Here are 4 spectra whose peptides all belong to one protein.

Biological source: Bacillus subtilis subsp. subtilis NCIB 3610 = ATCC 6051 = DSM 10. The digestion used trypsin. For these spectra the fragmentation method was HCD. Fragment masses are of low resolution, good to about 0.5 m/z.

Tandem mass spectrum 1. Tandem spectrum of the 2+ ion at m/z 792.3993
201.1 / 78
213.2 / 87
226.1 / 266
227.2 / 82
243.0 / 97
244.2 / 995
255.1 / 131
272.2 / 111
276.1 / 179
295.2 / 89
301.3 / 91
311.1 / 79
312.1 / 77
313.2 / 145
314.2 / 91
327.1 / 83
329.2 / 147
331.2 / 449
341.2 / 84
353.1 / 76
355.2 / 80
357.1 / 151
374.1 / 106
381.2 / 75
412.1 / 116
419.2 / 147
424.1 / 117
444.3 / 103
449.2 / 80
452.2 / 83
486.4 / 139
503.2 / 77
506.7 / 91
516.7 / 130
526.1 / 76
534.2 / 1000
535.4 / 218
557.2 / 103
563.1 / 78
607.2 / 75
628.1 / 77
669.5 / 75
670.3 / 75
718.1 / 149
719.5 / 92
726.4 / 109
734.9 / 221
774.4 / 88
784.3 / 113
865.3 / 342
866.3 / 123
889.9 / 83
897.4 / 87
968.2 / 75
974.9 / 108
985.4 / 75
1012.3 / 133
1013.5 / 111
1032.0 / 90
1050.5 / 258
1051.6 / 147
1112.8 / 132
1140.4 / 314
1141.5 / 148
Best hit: DRFDPSFFQISPK
Posterior probability: 99%
Ion assignments:
y3	331.2
y4	444.3
y9	1050.5
y12²⁺	734.9
b3	419.2
b4	534.2
b6	718.1
b7	865.3
b8	1012.3
b9	1140.4
y2-H2O	226.1
b2-NH3	255.1
y2 or a2	244.2
y6 or b12²⁺	719.5
b4 13C	535.4
y9 13C	1051.6
b9 13C	1141.5

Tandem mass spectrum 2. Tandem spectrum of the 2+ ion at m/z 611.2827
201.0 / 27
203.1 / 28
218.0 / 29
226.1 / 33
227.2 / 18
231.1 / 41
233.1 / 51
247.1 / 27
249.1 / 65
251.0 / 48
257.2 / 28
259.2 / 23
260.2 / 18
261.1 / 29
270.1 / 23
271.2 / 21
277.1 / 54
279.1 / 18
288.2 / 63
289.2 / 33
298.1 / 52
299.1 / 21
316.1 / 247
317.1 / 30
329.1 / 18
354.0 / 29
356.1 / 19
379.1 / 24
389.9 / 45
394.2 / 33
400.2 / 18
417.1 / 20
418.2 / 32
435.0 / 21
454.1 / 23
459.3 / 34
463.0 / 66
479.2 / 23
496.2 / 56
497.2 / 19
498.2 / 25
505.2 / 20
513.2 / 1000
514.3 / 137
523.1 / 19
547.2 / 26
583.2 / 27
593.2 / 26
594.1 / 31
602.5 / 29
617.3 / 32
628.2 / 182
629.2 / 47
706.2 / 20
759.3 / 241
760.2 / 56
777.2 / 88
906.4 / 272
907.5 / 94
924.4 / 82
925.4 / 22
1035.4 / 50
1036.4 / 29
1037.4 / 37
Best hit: DAEFMDPQLR
Posterior probability: 99%
Ion assignments:
y4	513.2
y5	628.2
y6	759.3
y7	906.4
y8	1035.4
b3	316.1
b4	463.0
b5	594.1
y2-H2O	270.1
y4-NH3	496.2
b3-H2O	298.1
y4-NH3 13C	497.2
y4 13C	514.3
y5 13C	629.2
y6 13C	760.2
y7 13C	907.5
y8 13C	1036.4

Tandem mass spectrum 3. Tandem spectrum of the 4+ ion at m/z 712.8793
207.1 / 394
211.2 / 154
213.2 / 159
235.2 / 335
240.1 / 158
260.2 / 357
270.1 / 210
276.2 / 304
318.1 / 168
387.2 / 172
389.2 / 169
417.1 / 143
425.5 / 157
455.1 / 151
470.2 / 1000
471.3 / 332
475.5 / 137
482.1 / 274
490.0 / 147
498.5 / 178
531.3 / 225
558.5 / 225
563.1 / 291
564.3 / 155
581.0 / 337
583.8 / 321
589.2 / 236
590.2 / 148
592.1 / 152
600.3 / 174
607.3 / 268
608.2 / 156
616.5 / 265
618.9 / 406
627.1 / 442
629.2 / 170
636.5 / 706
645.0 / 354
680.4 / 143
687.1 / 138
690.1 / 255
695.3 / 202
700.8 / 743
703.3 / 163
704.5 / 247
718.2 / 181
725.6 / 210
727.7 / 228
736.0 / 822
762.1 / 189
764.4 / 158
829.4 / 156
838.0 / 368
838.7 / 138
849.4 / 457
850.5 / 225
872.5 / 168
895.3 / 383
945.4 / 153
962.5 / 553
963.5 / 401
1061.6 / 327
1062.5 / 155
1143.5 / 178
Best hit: FSSGLHHETFQQAFGLVLNQHPILK
Posterior probability: 99%
Ion assignments:
y2	260.2
y4	470.2
y5	607.3
y7	849.4
y8	962.5
y9	1061.6
y9²⁺	531.3
y11²⁺	616.5
y12²⁺	690.1
y13²⁺	725.6
y18³⁺	695.3
b6	629.2
b8	895.3
b10	1143.5
b11²⁺	636.5
b12²⁺	700.8
b13²⁺	736.0
b15²⁺	838.0
y8-NH3	945.4
a2	207.1
y4 13C	471.3
y7 13C	850.5
y8 13C	963.5
y9 13C	1062.5

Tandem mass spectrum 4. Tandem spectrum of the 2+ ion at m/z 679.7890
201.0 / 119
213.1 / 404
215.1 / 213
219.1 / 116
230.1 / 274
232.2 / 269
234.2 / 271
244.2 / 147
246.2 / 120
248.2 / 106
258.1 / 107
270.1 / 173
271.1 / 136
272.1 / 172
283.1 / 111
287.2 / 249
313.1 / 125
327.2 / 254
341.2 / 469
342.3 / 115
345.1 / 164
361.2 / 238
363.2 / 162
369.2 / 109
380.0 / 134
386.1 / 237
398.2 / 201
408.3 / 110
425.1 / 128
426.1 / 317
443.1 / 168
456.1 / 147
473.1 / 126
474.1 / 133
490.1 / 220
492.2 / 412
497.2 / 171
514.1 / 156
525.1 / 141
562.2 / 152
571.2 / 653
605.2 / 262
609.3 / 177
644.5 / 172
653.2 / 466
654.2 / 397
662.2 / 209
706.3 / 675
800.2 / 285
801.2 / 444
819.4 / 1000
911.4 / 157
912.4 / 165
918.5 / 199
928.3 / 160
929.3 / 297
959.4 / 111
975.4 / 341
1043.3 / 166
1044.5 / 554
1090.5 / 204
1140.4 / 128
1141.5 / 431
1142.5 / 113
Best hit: MSPDQFYEEGR
Posterior probability: 99%
Ion assignments:
y2	232.2
y3	361.2
y4	490.1
y5	653.2
y5²⁺	327.2
y6	800.2
y7	928.3
y8	1043.3
y9	1140.4
y9²⁺	571.2
b2	219.1
b6	706.3
y2-NH3	215.1
y4-NH3	473.1
y7-NH3	911.4
b2-H2O	201.0

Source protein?
Polyketide synthase PksJ (pksJ, P40806).